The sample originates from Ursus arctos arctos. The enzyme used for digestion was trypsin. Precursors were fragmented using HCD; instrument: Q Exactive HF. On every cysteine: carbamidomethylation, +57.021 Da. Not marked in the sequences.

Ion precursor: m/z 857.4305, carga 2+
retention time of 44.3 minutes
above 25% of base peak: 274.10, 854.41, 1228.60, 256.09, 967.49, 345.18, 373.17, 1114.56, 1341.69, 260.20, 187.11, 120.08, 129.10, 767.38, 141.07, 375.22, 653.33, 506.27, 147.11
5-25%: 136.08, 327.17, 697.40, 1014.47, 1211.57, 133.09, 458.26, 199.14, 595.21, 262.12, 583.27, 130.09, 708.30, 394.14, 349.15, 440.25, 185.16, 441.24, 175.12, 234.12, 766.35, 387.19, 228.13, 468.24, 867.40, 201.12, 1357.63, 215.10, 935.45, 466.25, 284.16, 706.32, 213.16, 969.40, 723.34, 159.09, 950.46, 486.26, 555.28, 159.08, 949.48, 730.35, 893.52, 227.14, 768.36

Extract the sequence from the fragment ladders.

With a charge of 2+, the precursor at m/z 857.4305 amounts to 1712.846 Da as a neutral molecule.

y series | from C-terminus | start H2O + H+ (19.018):
y1 147.11: +128.09 = K
y2 260.20: +113.09 = L/I
y3 375.22: +115.02 = D
y4 506.27: +131.05 = M
y5 653.33: +147.06 = F
y6 767.38: +114.05 = N
y7 854.41: +87.03 = S
y8 967.49: +113.08 = L/I
y9 1114.56: +147.07 = F
y10 1228.60: +114.04 = N
y11 1341.69: +113.09 = L/I
Going from the last y ion to the whole peptide (MH+): 372.16 = maybe W + W

b series from the N-terminal end, starting value H+ (1.007):
b2 159.08: +158.07 = a gap (could be A + S, or G + T, in either order)
b3 274.10: +115.02 = D
b4 373.17: +99.07 = V
b5 486.26: +113.09 = L/I

That gives [158.07 Da]DVLNFLSNFMDLK; these steps do not settle the rest. L stands for leucine or isoleucine, which have the same mass.

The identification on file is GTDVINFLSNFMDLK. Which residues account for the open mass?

158.07 = GT (calculated 158.069)
The peptide's calculated mass is 1712.844 Da.

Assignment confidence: 99%
Peak labels: 120.08 [Imm-F], 129.10 [y1-H2O], 130.09 [y1-NH3], 141.07 [b2-H2O], 147.11 [y1], 159.08 [b2], 185.16 [int(VI-CO)], 187.11 [int(DV-CO)], 201.12 [int(LS)], 213.16 [int(VI)], 215.10 [int(DV)], 228.13 [int(IN)], 234.12 [int(NF-CO)], 256.09 [b3-H2O], 260.20 [y2], 262.12 [int(NF)], 274.10 [b3], 345.18 [a4], 349.15 [int(SNF)], 373.17 [b4], 375.22 [y3], 394.14 [int(FMD)], 458.26 [a5], 468.24 [b5-H2O], 486.26 [b5], 506.27 [y4], 583.27 [b6-NH3], 653.33 [y5], 730.35 [b7-NH3], 767.38 [y6], 854.41 [y7], 949.48 [y8-H2O], 950.46 [y8-NH3], 967.49 [y8], 1114.56 [y9], 1211.57 [y10-NH3], 1228.60 [y10], 1341.69 [y11]